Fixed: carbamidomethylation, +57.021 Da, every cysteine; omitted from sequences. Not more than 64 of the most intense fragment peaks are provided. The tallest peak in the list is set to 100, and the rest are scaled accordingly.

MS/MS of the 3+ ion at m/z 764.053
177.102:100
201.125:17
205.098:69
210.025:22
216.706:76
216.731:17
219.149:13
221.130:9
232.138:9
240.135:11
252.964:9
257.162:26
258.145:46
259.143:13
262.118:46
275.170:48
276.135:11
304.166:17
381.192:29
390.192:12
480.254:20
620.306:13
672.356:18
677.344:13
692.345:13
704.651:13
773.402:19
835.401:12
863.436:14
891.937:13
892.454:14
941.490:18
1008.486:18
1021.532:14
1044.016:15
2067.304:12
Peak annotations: 275.17: y2 +QK, 390.19: y3 +D, 620.31: y5 +VM, 863.44: y7 +DK, 835.40: y14(2+), 891.94: y15(2+) +L, 941.49: y16(2+) +V, 205.10: b2 +GF, 262.12: b3 +G, 1008.49: b18(2+), 257.16: y2-H2O, 258.15: y2-NH3, 177.10: a2, 304.17: internal GFV
First choice: GFGFVLFKESESVDKVMDQK, high
Monoisotopic mass: 2289.1351 Da | Intensity explained: 54% | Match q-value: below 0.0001 | Taxon: Homo sapiens | Measured neutral mass: 2289.137 Da

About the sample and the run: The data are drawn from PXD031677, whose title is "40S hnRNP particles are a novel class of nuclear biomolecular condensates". Sample from Homo sapiens. The digestion used trypsin.